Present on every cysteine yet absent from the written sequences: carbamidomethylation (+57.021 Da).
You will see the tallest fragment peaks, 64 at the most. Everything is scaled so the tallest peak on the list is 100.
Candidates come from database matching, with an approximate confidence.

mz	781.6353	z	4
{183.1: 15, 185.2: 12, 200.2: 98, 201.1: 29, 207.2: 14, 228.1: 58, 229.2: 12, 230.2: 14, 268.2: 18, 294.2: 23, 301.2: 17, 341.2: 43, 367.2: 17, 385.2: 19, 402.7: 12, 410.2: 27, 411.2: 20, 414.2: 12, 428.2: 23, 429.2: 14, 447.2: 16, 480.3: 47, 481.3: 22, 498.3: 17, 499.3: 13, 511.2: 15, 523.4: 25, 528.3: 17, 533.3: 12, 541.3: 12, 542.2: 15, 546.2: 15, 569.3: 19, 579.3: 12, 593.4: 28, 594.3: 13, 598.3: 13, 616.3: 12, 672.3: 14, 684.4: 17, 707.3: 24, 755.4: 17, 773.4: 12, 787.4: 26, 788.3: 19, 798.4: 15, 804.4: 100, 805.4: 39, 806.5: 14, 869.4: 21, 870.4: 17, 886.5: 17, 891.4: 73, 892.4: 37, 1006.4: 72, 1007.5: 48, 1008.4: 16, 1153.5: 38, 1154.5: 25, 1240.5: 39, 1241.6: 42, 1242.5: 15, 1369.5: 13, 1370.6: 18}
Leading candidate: NILSLMDVPSTVLADNAESFDSPNLGEFK (high, 99%)
Intensity explained: 59%; Cleavages seen: 17 of 28; From protein: Nitrogenase molybdenum-iron protein beta chain (nifK, O84930); Precursor neutral mass: 3122.512 Da; Residues the ladder does not order: N1-I2, P9-A17, G26-E27, F28-K29
Annotation: y7+ 804.4, a2+ 200.2, y8+ 891.4, y9+ 1006.4, b2+ 228.1, y9+ isotope 1007.5, y4+ 480.3, b3+ 341.2, y7+ isotope 805.4, y11+ 1240.5, y10+ 1153.5, y8+ isotope 892.4, y5+ 593.4, b4-H2O+ 410.2, b7+ 787.4, b5-H2O+ 523.4, y6+ 707.3, y2+ 294.2, b4+ 428.2, b8+ 886.5, b6+ 672.3, y5+ isotope 594.3, y12+ 1369.5, y7++ 402.7, b5+ 541.3

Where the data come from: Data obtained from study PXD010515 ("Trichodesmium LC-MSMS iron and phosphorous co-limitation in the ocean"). The sample was obtained from Trichodesmium erythraeum IMS101. For digestion, trypsin was used. Analysis was carried out on Orbitrap Fusion. Low-resolution MS/MS; allow 0.5 m/z on fragment masses.